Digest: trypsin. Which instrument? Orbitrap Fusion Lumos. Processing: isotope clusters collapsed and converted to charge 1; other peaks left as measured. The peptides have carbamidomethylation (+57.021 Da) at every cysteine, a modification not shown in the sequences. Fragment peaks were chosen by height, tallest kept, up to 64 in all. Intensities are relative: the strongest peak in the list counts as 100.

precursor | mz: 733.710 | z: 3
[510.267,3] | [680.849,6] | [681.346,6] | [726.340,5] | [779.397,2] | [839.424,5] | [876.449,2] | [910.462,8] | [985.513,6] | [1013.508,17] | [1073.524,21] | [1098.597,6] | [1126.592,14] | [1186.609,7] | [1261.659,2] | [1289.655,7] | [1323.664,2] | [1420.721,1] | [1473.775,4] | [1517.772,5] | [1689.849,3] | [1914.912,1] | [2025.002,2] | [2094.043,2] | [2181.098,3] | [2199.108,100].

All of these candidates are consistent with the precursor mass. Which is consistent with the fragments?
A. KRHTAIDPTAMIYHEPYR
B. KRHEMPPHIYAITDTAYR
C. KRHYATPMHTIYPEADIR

Which one? B, KRHEMPPHIYAITDTAYR. Matched fragment ions of the b and y series: 2 for A, 19 for B and 3 for C.

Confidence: secure, 99%
Labelled peaks: 510.267 y4; 680.849 b11(2+); 681.346 b11(2+) iso1; 726.340 y6; 779.397 b6; 839.424 y7; 876.449 b7; 910.462 y8; 985.513 a8; 1013.508 b8; 1073.524 y9; 1098.597 a9; 1126.592 b9; 1186.609 y10; 1261.659 a10; 1289.655 b10; 1323.664 y11; 1420.721 y12; 1473.775 b12; 1517.772 y13; 1689.849 b14; 1914.912 y16; 2025.002 b17; 2199.108 parent